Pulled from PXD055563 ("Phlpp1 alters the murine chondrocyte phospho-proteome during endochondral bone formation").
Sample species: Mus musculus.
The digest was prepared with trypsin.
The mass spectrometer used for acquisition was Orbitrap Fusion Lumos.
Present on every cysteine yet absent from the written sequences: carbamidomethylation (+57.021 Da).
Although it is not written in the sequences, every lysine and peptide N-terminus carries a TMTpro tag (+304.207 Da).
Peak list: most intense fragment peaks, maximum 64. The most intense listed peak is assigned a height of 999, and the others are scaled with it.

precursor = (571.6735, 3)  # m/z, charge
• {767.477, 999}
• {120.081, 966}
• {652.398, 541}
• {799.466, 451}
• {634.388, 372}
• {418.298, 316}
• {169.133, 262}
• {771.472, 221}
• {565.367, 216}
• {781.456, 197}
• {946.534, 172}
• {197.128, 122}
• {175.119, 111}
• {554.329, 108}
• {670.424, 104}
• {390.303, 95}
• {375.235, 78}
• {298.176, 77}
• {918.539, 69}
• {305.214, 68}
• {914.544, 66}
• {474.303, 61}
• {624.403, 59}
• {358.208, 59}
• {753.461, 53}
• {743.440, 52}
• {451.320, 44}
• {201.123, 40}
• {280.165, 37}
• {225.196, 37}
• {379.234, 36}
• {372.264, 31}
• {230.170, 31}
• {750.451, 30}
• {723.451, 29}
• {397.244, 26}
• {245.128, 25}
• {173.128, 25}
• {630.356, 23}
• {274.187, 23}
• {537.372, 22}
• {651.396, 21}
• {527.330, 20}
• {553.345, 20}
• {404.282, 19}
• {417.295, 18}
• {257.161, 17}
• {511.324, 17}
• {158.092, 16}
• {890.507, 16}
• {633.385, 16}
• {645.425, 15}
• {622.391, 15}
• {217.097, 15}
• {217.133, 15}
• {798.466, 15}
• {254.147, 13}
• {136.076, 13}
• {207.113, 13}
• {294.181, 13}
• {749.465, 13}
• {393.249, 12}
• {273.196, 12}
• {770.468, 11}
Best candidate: IFSFFPVPVTVR
Confidence in the match: confident, 99%
Modifications: only the fixed ones; Elemental formula: C79[13C]7H130N16[15N]2O18; Calculated mass: 1711.9986 Da; Matched intensity: 91%; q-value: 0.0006; Neutral mass: 1711.999 Da
Peak labels: 120.081 (imm(F)), 158.092 (y1-17), 169.133 (int PV-28), 173.128 (int VT-28), 175.119 (y1), 197.128 (int PV), 201.123 (int VT), 217.133 (int FP-28), 245.128 (int FP), 257.161 (y2-17), 274.187 (y2), 280.165 (int PVT-18), 294.181 (int PVP), 298.176 (int PVT), 305.214 (tag ion), 358.208 (y3-17), 375.235 (y3), 390.303 (a1), 393.249 (int PVPV), 397.244 (int VPVT), 418.298 (b1), 474.303 (y4), 537.372 (a2), 553.345 (y5-18), 554.329 (y5-17), 565.367 (b2), 624.403 (a3), 634.388 (b3-18), 652.398 (b3), 670.424 (y6), 749.465 (y7-18), 750.451 (y7-17), 767.477 (y7), 771.472 (a4), 781.456 (b4-18), 799.466 (b4), 914.544 (y8), 918.539 (a5), 946.534 (b5)